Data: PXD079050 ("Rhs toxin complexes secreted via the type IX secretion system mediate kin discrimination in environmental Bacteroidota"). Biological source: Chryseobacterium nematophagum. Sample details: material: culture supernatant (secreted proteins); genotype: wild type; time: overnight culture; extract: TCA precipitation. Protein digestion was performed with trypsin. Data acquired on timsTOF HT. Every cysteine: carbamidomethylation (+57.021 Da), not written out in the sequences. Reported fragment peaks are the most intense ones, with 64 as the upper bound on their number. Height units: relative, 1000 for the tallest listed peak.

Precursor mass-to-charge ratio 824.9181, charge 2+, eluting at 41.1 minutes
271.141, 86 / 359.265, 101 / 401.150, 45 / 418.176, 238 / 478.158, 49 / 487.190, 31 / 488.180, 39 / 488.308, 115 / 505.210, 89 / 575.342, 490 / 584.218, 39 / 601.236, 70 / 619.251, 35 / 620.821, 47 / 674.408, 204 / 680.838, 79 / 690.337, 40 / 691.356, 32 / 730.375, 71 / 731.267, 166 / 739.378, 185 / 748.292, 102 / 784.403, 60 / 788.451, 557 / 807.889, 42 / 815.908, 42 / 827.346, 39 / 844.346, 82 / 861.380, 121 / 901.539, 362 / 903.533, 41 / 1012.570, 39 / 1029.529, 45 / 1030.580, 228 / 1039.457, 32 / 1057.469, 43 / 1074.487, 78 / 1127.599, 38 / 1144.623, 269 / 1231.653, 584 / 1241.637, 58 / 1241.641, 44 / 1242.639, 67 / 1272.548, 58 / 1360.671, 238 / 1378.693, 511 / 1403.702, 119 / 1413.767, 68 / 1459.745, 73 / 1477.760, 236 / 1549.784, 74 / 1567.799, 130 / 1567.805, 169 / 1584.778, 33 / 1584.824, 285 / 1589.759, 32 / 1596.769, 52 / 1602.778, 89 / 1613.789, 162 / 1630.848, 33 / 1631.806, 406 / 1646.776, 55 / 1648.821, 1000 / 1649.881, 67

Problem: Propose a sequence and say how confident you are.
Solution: GNVM(ox)SNQ(deam)INVSELVK
Confidence in the match: confident, 99%

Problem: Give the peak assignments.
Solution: 271.141 [b3], 359.265 [y3], 401.150 [b4-NH3], 418.176 [b4], 478.158 [int(M(ox)SNQ(deam))], 488.180 [b5-NH3], 488.308 [y4], 505.210 [b5], 575.342 [y5], 601.236 [b6-H2O], 619.251 [b6], 674.408 [y6], 680.838 [y12-H2O++], 730.375 [y13-H2O++], 731.267 [b7-NH3], 739.378 [y13++], 748.292 [b7], 788.451 [y7], 815.908 [p-H2O++], 844.346 [b8-NH3], 861.380 [b8], 901.539 [y8], 1012.570 [y9-H2O], 1030.580 [y9], 1057.469 [b10-NH3], 1074.487 [b10], 1127.599 [y10-NH3], 1144.623 [y10], 1231.653 [y11], 1272.548 [b12-H2O], 1360.671 [y12-H2O], 1378.693 [y12], 1413.767 [y13-CH4SO], 1459.745 [y13-H2O], 1477.760 [y13], 1648.821 [p]

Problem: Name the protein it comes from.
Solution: T9SS C-terminal target domain-containing protein (D1632_17430, A0A3M7L5T4), residues 932 to 946.

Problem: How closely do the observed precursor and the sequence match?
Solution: Taking 824.9142 as the calculated m/z, the error equals +4.8 ppm.

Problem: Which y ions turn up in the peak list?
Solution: y3, y4, y5, y6, y7, y8, y9, y10, y11, y12 and y13.

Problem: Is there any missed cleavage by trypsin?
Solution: None.